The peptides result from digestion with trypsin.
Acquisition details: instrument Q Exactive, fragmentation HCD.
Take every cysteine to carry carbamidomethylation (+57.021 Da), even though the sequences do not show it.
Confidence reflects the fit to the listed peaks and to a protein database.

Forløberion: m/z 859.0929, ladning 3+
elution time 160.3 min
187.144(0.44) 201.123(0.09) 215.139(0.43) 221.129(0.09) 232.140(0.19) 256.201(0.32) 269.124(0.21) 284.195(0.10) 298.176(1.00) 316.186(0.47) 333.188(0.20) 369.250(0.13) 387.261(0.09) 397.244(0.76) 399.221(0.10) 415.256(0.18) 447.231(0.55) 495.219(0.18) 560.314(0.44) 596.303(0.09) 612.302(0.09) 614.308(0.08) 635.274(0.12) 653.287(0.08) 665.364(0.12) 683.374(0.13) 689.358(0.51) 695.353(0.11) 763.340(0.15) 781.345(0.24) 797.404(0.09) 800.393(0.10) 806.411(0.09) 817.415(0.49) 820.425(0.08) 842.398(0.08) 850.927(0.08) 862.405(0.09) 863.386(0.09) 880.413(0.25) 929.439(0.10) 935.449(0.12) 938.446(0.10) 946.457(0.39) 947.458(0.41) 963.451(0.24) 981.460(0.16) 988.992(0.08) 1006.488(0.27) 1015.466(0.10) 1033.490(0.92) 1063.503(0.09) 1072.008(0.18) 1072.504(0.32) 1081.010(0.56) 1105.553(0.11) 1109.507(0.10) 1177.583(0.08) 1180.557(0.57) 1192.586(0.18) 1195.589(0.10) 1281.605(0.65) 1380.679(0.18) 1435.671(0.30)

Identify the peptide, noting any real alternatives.
TLTVPGNPEGTQVTFSEQEINTGR
Posterior probability: 99%
Not ruled out: none close

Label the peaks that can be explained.
mz,ion
187.144,a2
201.123,int. TV
215.139,b2
232.140,y2
269.124,int. PGN
298.176,b3-18
316.186,b3
333.188,y3
387.261,a4
397.244,b4-18
415.256,b4
447.231,y4
495.219,int. PGNPE
560.314,y5
612.302,int. PEGTQV
665.364,b7-18
683.374,b7
689.358,y6
800.393,y7-17
817.415,y7
929.439,y8-17
938.446,y17-17(2+)
946.457,y8
947.458,y8+i
1033.490,y9
1072.008,y20-18(2+)
1072.504,y20-17(2+)
1081.010,y20(2+)
1177.583,b12-18
1180.557,y10
1195.589,b12
1281.605,y11
1380.679,y12

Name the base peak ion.
The signal at m/z 298.176 is annotated b3-18: the first 3 residues (TLT), charge 1+ after loss of water.